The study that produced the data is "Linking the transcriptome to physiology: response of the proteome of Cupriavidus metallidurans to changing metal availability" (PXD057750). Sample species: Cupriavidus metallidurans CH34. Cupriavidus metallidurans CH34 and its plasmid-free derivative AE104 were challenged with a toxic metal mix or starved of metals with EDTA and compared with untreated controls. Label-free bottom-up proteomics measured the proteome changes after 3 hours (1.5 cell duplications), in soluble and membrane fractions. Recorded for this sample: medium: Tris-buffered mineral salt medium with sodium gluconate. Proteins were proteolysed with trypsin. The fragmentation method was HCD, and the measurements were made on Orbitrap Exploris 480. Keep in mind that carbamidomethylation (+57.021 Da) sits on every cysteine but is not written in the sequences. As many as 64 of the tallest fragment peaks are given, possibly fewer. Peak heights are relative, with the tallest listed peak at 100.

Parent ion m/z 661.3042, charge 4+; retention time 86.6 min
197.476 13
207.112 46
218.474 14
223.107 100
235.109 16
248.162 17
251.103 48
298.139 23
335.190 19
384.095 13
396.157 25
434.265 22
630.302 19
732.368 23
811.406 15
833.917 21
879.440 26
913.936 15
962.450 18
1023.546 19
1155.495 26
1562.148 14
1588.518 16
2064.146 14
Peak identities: 248.162 -> y2, 335.190 -> y3, 434.265 -> y4, 1023.546 -> y9, 251.103 -> b2, 396.157 -> b3-H2O, 223.107 -> a2, 207.112 -> internal YA-CO, 235.109 -> internal YA
Match: YSYASSGTCGFGHMLGEQFKVSTK
Match probability: 60%
Also possible: another sequence or form (40%)